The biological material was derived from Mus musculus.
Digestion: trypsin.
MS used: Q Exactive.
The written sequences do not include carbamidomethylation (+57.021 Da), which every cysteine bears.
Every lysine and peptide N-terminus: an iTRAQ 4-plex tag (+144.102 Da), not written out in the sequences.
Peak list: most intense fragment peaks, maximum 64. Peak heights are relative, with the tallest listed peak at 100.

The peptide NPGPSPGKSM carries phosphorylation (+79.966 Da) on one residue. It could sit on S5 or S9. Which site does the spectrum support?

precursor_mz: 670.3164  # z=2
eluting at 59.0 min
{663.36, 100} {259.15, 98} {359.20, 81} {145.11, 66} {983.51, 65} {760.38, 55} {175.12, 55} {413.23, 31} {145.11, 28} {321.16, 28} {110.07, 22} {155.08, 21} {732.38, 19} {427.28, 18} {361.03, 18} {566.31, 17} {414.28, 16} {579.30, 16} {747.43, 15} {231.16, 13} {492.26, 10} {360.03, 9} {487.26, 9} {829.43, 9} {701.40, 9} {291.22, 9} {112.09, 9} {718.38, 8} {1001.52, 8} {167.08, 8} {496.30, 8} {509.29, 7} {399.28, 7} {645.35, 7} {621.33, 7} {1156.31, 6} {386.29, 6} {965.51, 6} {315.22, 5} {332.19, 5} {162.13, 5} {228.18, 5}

The fragment evidence, y3 at 509.29, y4 at 566.31 and y5 at 663.36, agrees with S5 but not with S9. S5 carries the modification: NPGPS(ph)PGKSM.

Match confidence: confident
Peak labels: [(509.29, "y3"), (566.31, "y4"), (663.36, "y5"), (332.19, "y5^2+"), (259.15, "b1"), (413.23, "b3"), (645.35, "y5-18"), (732.38, "y6-98"), (829.43, "y7-98"), (983.51, "y9-98"), (579.30, "b5-98"), (231.16, "a1"), (621.33, "precursor-98^2+"), (155.08, "internal PG"), (427.28, "internal PGK"), (145.11, "intact tag")]